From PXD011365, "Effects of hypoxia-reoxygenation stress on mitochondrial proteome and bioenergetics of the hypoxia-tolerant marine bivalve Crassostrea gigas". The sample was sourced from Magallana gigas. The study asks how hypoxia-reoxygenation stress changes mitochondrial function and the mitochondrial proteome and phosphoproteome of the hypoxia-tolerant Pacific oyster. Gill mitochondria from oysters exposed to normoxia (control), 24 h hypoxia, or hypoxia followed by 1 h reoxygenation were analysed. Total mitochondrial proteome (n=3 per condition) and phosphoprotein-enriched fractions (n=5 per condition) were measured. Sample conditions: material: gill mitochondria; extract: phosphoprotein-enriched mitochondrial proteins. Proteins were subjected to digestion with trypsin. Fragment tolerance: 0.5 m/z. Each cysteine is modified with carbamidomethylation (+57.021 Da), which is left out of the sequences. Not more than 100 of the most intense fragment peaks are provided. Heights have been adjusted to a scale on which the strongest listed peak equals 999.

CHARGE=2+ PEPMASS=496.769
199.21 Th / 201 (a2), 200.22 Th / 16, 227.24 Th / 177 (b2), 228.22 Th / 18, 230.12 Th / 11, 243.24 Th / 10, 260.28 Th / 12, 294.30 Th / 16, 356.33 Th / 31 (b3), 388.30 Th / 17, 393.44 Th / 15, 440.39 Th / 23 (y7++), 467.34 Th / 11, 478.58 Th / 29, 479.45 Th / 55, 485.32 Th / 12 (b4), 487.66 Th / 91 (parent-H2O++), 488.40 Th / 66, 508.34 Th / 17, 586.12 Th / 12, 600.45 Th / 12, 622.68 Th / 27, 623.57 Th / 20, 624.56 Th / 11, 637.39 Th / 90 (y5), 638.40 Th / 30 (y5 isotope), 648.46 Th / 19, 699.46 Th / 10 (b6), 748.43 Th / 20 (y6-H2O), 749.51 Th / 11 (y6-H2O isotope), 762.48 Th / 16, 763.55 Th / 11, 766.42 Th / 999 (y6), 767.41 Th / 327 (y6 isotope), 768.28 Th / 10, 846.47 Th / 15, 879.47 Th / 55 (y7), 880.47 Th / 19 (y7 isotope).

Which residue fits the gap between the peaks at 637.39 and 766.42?
The match is glutamate (E): gap 129.03, residue mass 129.04.

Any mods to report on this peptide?
None to report.

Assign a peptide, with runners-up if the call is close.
{"LLEEDVFK": 0.99}